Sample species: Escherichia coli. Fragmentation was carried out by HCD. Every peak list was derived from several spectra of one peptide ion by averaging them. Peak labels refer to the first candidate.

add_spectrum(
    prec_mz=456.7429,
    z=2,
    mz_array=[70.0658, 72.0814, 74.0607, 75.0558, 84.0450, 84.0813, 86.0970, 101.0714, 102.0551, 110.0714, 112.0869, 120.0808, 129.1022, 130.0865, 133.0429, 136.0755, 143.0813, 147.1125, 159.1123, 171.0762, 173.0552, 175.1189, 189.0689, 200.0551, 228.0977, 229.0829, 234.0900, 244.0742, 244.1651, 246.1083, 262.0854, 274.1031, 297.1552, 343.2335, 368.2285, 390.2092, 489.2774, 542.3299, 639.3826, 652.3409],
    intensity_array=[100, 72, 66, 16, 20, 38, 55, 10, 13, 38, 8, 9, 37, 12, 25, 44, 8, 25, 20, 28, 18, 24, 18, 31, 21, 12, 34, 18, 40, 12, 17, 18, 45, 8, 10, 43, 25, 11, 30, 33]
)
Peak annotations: {"y1 +K": 147.1125, "y2 +P": 244.1651, "y3 +V": 343.2335, "y5 +AQ": 542.3299, "y6 +P": 639.3826, "b2 +GN(+0.98)": 173.0552, "b3 +T": 274.1031, "y1-H2O": 129.1022, "y1-NH3": 130.0865, "a3": 246.1083, "PAQ internal": 297.1552, "P immonium": 70.0658, "V immonium": 72.0814, "T immonium": 74.0607, "Q-NH3 immonium": 84.0450, "K-NH3 immonium": 84.0813, "Q immonium": 101.0714}
Leading candidate: GN(+0.98)TPAQVPK
ID confidence: 99%
Elemental formula: C39H65N11O14 | Calculated mass: 911.4712 Da | Intensity explained: 51% | Backbone bonds with an ion: 6 of 8 | From protein: Ferrichrome outer membrane transporter/phage receptor (fhuA, P06971) | Location: 636-644 | Taxon: Escherichia coli | Order not shown by the fragments: G1-N2, A5-Q6